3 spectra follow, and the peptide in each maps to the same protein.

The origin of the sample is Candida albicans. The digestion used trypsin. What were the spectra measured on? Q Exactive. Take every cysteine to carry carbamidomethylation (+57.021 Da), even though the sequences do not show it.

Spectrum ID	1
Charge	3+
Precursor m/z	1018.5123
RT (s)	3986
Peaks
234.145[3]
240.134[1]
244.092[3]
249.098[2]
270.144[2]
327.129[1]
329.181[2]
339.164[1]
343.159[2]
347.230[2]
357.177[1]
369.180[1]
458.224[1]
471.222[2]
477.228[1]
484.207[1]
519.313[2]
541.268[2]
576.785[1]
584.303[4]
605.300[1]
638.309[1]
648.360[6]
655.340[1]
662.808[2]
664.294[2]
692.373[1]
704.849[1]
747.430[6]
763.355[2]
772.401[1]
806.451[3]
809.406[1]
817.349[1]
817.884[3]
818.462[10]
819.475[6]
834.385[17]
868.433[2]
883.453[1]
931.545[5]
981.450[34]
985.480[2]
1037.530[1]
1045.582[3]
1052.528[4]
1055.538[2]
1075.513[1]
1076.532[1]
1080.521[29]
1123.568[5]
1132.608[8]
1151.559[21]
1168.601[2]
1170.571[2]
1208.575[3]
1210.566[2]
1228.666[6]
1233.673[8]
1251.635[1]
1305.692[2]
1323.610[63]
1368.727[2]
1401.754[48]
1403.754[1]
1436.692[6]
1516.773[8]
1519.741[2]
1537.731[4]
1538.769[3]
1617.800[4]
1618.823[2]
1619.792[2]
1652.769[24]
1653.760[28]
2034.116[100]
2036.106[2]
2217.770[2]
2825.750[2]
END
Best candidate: (pyro)-QHGSDRVAFVAGDITDPATSNIAVETAISK (confident)
Peak assignments: 234.145 is y2; 347.230 is y3; 519.313 is y5; 648.360 is y6; 747.430 is y7; 818.462 is y8; 931.545 is y9; 1045.582 is y10; 1132.608 is y11; 1233.673 is y12; 1401.754 is y14; 1516.773 is y15; 809.406 is y16^2+; 249.098 is b2; 763.355 is b7; 834.385 is b8; 981.450 is b9; 1080.521 is b10; 1151.559 is b11; 1208.575 is b12; 1323.610 is b13; 1436.692 is b14; 1537.731 is b15; 1652.769 is b16; 692.373 is y14-18^2+; 817.349 is b8-17; 1519.741 is b15-18; 817.884 is b16-18^2+; 1052.528 is a10; 1123.568 is a11; 244.092 is int(AGD); 270.144 is int(PAT); 343.159 is int(VAGD); 357.177 is int(AGDI); 471.222 is int(PATSN); 584.303 is int(PATSNI); 1653.760 is b16 13C

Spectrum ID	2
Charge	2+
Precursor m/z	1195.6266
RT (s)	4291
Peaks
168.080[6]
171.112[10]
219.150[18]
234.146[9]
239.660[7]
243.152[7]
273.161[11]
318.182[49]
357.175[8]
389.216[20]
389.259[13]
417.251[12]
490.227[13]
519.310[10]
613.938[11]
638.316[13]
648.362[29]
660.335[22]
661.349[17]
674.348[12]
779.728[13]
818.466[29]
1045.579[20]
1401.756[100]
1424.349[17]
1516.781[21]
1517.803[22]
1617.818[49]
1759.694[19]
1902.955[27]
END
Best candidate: VAFVAGDITDPATSNIAVETAISK (confident)
Peak assignments: 234.146 is y2; 519.310 is y5; 648.362 is y6; 818.466 is y8; 1045.579 is y10; 1401.756 is y14; 1516.781 is y15; 1617.818 is y16; 1902.955 is y19; 171.112 is b2; 318.182 is b3; 417.251 is b4; 660.335 is b7; 357.175 is int(AGDI); 389.216 is int(AFVA)

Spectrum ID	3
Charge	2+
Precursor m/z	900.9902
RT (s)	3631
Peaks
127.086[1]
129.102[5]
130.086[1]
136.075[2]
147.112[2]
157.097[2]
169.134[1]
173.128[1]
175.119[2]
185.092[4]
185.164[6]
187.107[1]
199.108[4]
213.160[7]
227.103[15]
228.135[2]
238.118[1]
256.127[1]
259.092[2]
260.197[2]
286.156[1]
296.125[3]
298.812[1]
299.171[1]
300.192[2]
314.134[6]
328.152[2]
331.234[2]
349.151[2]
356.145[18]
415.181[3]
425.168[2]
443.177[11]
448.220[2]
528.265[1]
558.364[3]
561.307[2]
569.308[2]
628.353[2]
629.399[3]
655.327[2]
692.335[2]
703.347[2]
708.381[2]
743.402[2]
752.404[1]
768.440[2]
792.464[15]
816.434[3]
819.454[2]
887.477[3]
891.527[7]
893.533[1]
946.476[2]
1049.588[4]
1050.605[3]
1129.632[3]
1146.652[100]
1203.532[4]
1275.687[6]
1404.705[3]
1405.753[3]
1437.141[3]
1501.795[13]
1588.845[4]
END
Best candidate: LVSPEEPGTVYANLALK (confident)
Peak assignments: 147.112 is y1; 260.197 is y2; 331.234 is y3; 558.364 is y5; 629.399 is y6; 792.464 is y7; 891.527 is y8; 1049.588 is y10; 1146.652 is y11; 1275.687 is y12; 1501.795 is y14; 1588.845 is y15; 213.160 is b2; 300.192 is b3; 655.327 is b6; 129.102 is y1-18; 130.086 is y1-17; 1129.632 is y11-17; 185.164 is a2; 157.097 is int(SP-28); 185.092 is int(SP); 187.107 is int(VS); 199.108 is int(PE-28); 227.103 is int(PE); 228.135 is int(NL); 238.118 is int(PGT-18); 256.127 is int(PGT); 259.092 is int(EE); 296.125 is int(SPE-18); 299.171 is int(ANL); 314.134 is int(SPE); 349.151 is int(YAN); 356.145 is int(PEE); 443.177 is int(SPEE); 448.220 is int(VYAN); 136.075 is Imm-Y

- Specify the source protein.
  Fma1p (FMA1, A0A1D8PDA4).

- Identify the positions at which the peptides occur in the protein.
  QHGSDRVAFVAGDITDPATSNIAVETAISK (46-75), VAFVAGDITDPATSNIAVETAISK (52-75), LVSPEEPGTVYANLALK (214-230).

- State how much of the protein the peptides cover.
  19% of the protein: 47 of 253 residues.